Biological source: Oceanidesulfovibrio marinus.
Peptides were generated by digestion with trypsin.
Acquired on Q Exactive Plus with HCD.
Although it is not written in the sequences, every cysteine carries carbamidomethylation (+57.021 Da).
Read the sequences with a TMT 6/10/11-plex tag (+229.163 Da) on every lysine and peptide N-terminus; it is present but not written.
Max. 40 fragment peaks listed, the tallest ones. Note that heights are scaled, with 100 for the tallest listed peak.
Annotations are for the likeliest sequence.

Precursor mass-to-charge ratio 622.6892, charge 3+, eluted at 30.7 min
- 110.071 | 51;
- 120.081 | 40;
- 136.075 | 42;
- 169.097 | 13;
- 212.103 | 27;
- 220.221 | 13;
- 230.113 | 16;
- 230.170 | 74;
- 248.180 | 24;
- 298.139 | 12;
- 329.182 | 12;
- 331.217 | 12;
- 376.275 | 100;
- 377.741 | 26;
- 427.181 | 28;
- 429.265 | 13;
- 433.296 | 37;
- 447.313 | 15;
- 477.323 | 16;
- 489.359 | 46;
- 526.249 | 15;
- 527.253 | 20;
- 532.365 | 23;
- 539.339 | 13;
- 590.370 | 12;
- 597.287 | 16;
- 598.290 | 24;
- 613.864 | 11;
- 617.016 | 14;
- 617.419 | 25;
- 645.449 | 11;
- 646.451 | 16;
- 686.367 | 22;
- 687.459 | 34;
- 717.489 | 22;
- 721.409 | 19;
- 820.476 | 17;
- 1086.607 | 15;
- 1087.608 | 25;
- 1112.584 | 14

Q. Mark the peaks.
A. y1 +K at 376.28, y2 +L at 489.36, y3 +Q at 617.42, y4++ +H at 377.74, b4 at 721.41, b5 +V at 820.48, b7 +YE at 1112.58, parent-NH3+++ at 617.02, internal TVQ at 329.18, imm(H) at 110.07, imm(Y) at 136.08, cleaved tag at 230.17

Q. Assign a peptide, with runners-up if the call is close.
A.
  YTVQVYEHQLK | almost certain, 99%